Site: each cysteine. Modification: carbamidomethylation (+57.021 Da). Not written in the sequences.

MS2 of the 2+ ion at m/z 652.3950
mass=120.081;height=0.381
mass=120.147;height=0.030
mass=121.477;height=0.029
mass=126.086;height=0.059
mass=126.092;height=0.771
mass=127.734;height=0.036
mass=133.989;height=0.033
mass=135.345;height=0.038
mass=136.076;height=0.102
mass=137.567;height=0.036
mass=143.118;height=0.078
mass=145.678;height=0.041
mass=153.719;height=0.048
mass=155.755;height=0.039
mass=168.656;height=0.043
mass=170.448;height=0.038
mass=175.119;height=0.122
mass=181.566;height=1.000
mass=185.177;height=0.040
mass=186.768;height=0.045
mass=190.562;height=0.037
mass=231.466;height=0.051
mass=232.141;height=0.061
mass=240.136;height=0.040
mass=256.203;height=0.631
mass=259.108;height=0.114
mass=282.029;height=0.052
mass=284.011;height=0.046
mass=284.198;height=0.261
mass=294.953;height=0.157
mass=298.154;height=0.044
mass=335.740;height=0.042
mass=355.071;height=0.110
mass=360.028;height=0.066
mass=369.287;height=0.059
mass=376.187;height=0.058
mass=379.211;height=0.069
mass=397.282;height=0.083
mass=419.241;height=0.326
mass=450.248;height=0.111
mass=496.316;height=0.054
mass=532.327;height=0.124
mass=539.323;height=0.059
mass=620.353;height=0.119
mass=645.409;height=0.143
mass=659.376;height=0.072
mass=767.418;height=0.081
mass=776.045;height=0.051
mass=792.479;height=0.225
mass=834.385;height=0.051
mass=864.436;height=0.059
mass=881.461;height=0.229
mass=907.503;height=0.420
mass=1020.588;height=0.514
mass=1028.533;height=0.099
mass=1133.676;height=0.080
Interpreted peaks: y(1) +R (175.12), y(3) +PF (419.24), y(4) +I (532.33), y(5) +I (645.41), y(6) +F (792.48), y(7) +D (907.50), y(8) +I (1020.59), y(9) +L (1133.68), b(2) +K(ac)L (284.20), b(3) +I (397.28), b(5) +DF (659.38), a(1) (143.12), a(2) (256.20), a(3) (369.29), IDF internal (376.19), imm F (120.08), imm K(ac)-17 (126.09)
Proposed peptide: K(ac)LIDFIIPFR [0.99]
Modified residues: acetylation on K1 | Theoretical neutral mass: 1302.7700 Da | Precursor error: +4.2 ppm | Bond coverage: 8 of 9 | Source protein: Calcium-channel protein CCH1 (CCH1, P50077) | Residues: 442-451 | Species: Saccharomyces cerevisiae | Neutral mass: 1302.775 Da | Residues whose order the peaks leave open: P8-F9

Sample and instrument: The sample was taken from Saccharomyces cerevisiae. Recorded for this sample: material: cells; medium: medium lacking leucine and uracil. The protease here was trypsin. The mass spectrometer used was Orbitrap Eclipse, with HCD as the fragmentation method.